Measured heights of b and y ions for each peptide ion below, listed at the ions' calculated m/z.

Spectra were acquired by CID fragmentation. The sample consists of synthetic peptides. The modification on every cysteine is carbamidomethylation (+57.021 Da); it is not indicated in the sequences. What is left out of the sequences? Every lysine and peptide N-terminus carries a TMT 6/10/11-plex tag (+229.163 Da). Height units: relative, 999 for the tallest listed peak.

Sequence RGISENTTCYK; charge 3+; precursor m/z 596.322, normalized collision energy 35
193.639 10 b1 2+
222.150 10 b2 2+
278.692 30 b3 2+
322.208 70 b4 2+
350.189 80 y3 2+
376.276 500 y1
386.271 320 b1
400.712 20 y4 2+
443.293 180 b2
451.236 10 y5 2+
494.275 320 b7 2+
539.339 999 y2
544.799 400 b8 2+
556.377 60 b3
572.779 60 y7 2+
616.295 130 y8 2+
624.814 200 b9 2+
643.409 30 b4
672.837 10 y9 2+
699.370 939 y3
701.348 90 y10 2+
706.346 170 b10 2+
772.451 90 b5
800.417 460 y4
886.494 110 b6
901.465 90 y5
987.542 50 b7
1015.508 110 y6
1088.590 30 b8
1411.684 10 b10

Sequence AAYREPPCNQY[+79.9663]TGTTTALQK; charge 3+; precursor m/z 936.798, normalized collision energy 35
301.207 90 b1
344.731 40 y4 2+
346.208 20 b4 2+
372.244 90 b2
376.276 999 y1
410.729 70 b5 2+
459.256 50 b6 2+
504.334 280 y2
507.782 30 b7 2+
535.308 90 b3
575.337 10 y9 2+
587.797 80 b8 2+
617.418 320 y3
644.819 160 b9 2+
688.456 300 y4
691.409 190 b4
696.852 30 y10 2+
708.848 320 b10 2+
760.882 20 y11 2+
789.503 320 y5
817.903 50 y12 2+
820.451 749 b5
830.363 250 b11 2+
880.887 220 b12 2+
890.551 330 y6
897.918 90 y13 2+
909.398 120 b13 2+
917.504 170 b6
946.445 80 y14 2+
959.921 80 b14 2+
991.599 70 y7
994.971 739 y15 2+
1010.445 60 b15 2+
1014.557 20 b7
1048.620 250 y8
1059.492 30 y16 2+
1060.969 40 b16 2+
1096.488 140 b17 2+
1137.543 110 y17 2+
1149.668 190 y9
1153.030 210 b18 2+
1174.588 60 b8
1217.059 200 b19 2+
1219.075 110 y18 2+
1254.593 110 y19 2+
1288.631 50 b9
1392.697 40 y10
1416.689 30 b10
1634.799 20 y12
1891.882 30 y14

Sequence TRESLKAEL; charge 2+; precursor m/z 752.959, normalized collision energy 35
331.218 10 b1
445.281 50 y6 2+
487.319 50 b2
587.853 220 y8 2+
616.362 50 b3
622.890 170 b7 2+
687.411 999 b8 2+
689.440 70 y4
703.394 20 b4
802.524 20 y5
816.478 20 b5
889.556 100 y6
1018.598 60 y7
1174.699 10 y8

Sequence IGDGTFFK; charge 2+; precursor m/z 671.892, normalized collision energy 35
343.254 110 b1
376.276 120 y1
400.276 50 b2
515.303 999 b3
523.344 120 y2
572.324 40 b4
673.372 10 b5
771.460 50 y4
820.440 70 b6
828.482 999 y5
943.509 50 y6
967.509 70 b7
1000.530 290 y7

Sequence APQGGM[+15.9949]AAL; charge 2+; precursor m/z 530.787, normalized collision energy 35
203.139 333 y2
301.207 999 b1
760.366 999 y8
787.397 666 b6
858.434 999 b7
929.471 333 b8

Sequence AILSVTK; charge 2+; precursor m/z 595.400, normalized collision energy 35
301.207 599 b1
376.276 250 y1
414.291 799 b2
477.323 589 y2
527.375 659 b3
576.392 290 y3
614.407 350 b4
663.424 969 y4
713.476 230 b5
776.508 999 y5
814.524 230 b6
889.592 539 y6

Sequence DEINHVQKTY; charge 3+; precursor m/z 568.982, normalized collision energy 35
283.129 10 y2
345.197 30 b1
419.716 999 b5 2+
434.260 30 y5 2+
469.251 569 b6 2+
474.240 80 b2
502.790 340 y6 2+
533.280 120 b7 2+
587.324 70 b3
616.353 30 y8 2+
640.387 200 y3
680.875 30 y9 2+
701.367 450 b4
768.445 749 y4
838.426 120 b5
867.514 170 y5
937.494 10 b6